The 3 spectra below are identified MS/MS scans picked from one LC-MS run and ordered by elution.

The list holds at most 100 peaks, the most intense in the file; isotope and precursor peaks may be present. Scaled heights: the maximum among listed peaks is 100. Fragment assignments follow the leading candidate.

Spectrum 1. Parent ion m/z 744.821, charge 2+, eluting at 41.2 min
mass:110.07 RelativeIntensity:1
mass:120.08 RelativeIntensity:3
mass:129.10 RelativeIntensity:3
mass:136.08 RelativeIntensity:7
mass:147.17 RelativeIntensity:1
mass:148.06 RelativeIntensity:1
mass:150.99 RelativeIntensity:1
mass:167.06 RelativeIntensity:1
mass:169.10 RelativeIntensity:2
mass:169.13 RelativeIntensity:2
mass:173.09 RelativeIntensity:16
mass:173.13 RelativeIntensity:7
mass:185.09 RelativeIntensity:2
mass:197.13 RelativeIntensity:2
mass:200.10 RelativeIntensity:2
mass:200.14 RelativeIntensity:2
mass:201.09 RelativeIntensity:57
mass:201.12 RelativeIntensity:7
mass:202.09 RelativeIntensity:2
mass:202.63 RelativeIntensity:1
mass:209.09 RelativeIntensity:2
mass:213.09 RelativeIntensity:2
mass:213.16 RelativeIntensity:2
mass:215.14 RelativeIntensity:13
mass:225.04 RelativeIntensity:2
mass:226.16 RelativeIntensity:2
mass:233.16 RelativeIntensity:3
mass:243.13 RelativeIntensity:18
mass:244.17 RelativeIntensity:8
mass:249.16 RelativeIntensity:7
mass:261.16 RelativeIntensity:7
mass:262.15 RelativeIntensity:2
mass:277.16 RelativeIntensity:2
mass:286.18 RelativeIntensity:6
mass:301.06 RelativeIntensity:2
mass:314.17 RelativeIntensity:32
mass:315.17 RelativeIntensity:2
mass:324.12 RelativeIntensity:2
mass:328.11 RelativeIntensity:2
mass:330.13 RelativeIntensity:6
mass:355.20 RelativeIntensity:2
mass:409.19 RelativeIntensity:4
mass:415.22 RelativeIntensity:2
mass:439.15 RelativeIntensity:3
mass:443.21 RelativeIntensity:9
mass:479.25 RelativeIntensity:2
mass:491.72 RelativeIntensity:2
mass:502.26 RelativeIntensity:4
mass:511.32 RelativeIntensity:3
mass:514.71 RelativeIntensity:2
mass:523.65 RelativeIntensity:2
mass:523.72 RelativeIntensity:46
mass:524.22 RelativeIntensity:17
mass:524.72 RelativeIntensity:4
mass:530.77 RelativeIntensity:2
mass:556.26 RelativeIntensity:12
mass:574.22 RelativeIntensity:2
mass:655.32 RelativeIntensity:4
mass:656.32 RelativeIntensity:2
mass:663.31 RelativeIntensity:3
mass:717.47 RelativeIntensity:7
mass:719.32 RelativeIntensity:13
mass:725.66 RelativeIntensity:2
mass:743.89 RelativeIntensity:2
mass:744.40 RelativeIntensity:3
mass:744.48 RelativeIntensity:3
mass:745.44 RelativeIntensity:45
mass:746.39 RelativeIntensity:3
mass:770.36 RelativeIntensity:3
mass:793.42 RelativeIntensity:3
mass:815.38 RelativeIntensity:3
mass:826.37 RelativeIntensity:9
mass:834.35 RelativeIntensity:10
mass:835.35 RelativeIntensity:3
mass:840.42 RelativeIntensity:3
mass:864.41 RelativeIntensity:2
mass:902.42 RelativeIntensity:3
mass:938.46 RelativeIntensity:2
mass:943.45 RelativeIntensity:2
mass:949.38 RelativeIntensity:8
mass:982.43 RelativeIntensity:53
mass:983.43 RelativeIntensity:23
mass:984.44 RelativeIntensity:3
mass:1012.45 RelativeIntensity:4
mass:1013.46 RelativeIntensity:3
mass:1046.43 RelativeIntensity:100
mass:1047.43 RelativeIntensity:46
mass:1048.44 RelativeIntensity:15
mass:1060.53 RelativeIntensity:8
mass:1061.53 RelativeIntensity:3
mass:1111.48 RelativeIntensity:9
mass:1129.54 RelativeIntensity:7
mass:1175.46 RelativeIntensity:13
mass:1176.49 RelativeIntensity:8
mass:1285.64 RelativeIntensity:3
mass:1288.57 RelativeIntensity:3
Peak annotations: 120.08 imm F, 136.08 imm Y, 173.09 a2, 185.09 PD-CO internal, 201.09 b2, 202.09 b2 13C, 213.09 PD internal, 215.14 EI-CO internal, 243.13 EI internal, 262.15 y2, 286.18 a3, 314.17 b3, 328.11 PDD internal, 409.19 y3, 415.22 a4, 443.21 b4, 491.72 y8-CH4SO^2+, 514.71 y8-H2O^2+, 523.72 y8^2+, 524.22 y8^2+ 13C, 524.72 y8^2+ 13C2, 556.26 y4, 655.32 y5-CH4SO, 719.32 y5, 834.35 y6, 835.35 y6 13C, 949.38 y7, 982.43 y8-CH4SO, 983.43 y8-CH4SO 13C, 984.44 y8-CH4SO 13C2, 1046.43 y8, 1047.43 y8 13C, 1048.44 y8 13C2, 1175.46 y9, 1288.57 y10
Peptide: AEIEPDDYFM(+15.99)SR [very strong, 99%]
Stretches of unproven order: A1-E2, S11-R12

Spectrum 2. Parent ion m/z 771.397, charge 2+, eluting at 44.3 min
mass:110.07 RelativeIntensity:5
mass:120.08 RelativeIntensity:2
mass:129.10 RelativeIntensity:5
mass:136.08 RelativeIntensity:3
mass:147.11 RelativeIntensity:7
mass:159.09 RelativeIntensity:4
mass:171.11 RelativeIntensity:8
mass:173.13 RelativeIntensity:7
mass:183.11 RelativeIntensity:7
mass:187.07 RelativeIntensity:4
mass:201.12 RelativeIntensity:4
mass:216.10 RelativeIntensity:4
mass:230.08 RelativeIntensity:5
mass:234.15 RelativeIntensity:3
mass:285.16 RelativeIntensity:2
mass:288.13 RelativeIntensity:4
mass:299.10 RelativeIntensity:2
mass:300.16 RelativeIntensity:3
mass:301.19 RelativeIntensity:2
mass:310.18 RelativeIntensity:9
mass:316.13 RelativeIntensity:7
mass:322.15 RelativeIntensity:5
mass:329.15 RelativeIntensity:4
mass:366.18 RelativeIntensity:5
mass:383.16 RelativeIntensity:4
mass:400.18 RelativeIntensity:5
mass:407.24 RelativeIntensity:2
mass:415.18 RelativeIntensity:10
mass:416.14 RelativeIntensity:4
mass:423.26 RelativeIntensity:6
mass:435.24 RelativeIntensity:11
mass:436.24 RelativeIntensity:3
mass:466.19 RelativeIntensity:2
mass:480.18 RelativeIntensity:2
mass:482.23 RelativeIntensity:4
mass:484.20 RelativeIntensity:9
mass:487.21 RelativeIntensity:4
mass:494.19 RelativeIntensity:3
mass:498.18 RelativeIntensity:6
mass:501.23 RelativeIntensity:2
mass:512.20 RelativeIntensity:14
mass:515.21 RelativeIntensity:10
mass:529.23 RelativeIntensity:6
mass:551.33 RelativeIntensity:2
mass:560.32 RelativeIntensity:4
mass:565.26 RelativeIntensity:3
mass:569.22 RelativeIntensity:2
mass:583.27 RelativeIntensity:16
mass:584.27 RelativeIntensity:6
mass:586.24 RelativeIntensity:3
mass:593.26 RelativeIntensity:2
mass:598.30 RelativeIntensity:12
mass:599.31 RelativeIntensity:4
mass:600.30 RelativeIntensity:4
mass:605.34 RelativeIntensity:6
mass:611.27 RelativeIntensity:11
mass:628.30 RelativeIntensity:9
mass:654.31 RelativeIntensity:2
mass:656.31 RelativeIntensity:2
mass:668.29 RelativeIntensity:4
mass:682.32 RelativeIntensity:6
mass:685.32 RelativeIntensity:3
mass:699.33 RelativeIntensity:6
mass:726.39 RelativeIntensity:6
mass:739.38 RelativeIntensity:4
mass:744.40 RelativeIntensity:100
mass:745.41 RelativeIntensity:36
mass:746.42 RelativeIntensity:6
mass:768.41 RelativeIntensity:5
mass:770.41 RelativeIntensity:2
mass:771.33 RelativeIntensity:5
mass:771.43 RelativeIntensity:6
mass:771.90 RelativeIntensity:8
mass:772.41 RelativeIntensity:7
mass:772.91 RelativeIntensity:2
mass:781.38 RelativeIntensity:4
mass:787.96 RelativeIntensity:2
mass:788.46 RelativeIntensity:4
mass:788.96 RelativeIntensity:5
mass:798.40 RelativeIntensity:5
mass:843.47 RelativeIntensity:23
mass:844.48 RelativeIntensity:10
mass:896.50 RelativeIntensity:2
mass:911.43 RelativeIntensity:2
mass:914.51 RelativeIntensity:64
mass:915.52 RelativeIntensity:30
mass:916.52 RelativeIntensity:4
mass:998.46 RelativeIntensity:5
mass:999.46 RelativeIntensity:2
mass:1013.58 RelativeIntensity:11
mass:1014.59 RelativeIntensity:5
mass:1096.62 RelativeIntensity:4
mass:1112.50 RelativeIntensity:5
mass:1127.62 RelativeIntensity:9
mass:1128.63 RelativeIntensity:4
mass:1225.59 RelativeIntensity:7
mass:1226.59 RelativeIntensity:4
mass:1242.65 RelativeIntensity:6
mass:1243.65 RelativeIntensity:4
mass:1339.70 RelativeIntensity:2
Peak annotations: 110.07 imm H, 129.10 y1-H2O, 136.08 imm Y, 147.11 y1, 171.11 b2, 187.07 GE internal, 230.08 DN internal, 285.16 NVA internal, 300.16 b3, 310.18 y2, 322.15 PSH internal, 329.15 DNV internal, 400.18 DNVA internal, 415.18 b4, 416.14 GEDN internal, 423.26 y3, 435.24 PSHL internal, 436.24 PSHL internal 13C, 501.23 a5, 512.20 b5-NH3, 529.23 b5, 560.32 y4, 598.30 PSHLY internal, 599.31 PSHLY internal 13C, 611.27 b6-NH3, 628.30 b6, 699.33 b7, 726.39 y6-H2O, 744.40 y6, 745.41 y6 13C, 770.41 a8, 798.40 b8, 843.47 y7, 844.48 y7 13C, 896.50 y8-H2O, 914.51 y8, 915.52 y8 13C, 916.52 y8 13C2, 1013.58 y9, 1014.59 y9 13C, 1127.62 y10, 1128.63 y10 13C, 1242.65 y11, 1243.65 y11 13C
Peptide: IGEDNVAVPSHLYK [strong, 90%]
Stretches of unproven order: I1-G2, P9-S10

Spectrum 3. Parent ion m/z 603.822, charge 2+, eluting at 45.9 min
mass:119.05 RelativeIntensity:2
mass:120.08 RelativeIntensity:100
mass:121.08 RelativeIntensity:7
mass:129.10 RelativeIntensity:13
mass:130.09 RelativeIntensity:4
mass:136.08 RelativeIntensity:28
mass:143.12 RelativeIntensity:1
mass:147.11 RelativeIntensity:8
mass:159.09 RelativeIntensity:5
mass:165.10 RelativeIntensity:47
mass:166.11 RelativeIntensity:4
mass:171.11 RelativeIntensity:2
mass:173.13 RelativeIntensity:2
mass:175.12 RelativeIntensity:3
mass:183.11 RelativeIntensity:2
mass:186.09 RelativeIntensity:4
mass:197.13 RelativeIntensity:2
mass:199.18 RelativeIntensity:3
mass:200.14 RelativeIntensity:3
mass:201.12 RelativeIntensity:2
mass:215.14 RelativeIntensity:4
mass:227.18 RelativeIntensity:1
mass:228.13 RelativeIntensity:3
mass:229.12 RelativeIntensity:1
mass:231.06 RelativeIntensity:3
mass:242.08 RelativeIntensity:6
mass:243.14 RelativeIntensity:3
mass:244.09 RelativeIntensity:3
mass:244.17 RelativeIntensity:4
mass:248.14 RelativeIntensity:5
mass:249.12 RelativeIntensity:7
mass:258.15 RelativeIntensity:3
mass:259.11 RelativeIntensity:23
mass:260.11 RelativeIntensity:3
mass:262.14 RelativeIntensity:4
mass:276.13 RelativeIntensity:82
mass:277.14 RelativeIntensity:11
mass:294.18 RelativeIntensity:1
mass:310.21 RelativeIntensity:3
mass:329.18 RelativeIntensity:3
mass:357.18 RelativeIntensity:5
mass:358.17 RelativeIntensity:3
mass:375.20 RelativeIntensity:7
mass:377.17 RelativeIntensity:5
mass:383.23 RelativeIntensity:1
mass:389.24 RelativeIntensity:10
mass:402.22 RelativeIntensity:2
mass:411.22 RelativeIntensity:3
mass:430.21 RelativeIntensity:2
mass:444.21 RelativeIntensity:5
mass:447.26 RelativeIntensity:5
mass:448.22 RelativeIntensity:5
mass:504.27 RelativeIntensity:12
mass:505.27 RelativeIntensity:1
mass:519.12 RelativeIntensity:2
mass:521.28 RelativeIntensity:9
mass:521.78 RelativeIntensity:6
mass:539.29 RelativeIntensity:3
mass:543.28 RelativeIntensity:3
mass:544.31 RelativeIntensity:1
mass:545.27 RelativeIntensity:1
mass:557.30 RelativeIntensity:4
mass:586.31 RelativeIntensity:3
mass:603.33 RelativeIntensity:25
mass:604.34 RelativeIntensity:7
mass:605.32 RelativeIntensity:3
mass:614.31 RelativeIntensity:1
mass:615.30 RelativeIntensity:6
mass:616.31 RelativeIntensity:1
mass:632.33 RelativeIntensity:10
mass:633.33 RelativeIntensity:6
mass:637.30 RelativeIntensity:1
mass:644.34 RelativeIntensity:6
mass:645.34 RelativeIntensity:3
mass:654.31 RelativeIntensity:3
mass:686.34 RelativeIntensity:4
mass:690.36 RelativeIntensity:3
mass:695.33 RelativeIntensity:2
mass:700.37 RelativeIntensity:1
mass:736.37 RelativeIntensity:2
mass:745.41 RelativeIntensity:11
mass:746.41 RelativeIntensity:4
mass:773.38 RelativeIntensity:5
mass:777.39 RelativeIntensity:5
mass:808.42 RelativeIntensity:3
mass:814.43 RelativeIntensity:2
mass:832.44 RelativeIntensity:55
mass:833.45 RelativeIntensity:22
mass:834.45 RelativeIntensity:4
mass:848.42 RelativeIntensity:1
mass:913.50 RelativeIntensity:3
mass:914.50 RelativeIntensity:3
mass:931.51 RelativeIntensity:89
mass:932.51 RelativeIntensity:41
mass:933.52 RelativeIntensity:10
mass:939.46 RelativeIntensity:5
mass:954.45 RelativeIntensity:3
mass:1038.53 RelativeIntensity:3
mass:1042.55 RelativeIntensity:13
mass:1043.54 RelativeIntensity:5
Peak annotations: 120.08 imm F, 121.08 imm F 13C, 129.10 y1-H2O, 130.09 y1-NH3, 147.11 y1, 173.13 SL-CO internal, 183.11 SL-H2O internal, 200.14 QV-CO internal, 201.12 SL internal, 215.14 LE-CO internal, 228.13 QV internal, 229.12 DL internal, 243.14 LE internal, 244.09 QD internal, 248.14 a2, 258.15 y2-H2O, 259.11 b2-NH3, 260.11 b2-NH3 13C, 276.13 b2, 277.14 b2 13C, 329.18 SLQ internal, 357.18 LQD internal, 375.20 b3, 389.24 y3, 444.21 SLQD internal, 504.27 y4, 505.27 y4 13C, 521.28 y9-H2O^2+, 521.78 y9-H2O^2+ 13C, 614.31 y5-H2O, 615.30 y5-NH3, 632.33 y5, 633.33 y5 13C, 745.41 y6, 746.41 y6 13C, 814.43 y7-H2O, 832.44 y7, 833.45 y7 13C, 834.45 y7 13C2, 913.50 y8-H2O, 914.50 y8-H2O 13C, 931.51 y8, 932.51 y8 13C, 933.52 y8 13C2, 1042.55 y9-NH3, 1043.54 y9-NH3 13C
Peptide: FQVSLQDLEK [very strong, 99%]
Stretches of unproven order: F1-Q2, L8-E9

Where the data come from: Sampled organism(s): Homo sapiens. MS/MS fragmentation: HCD.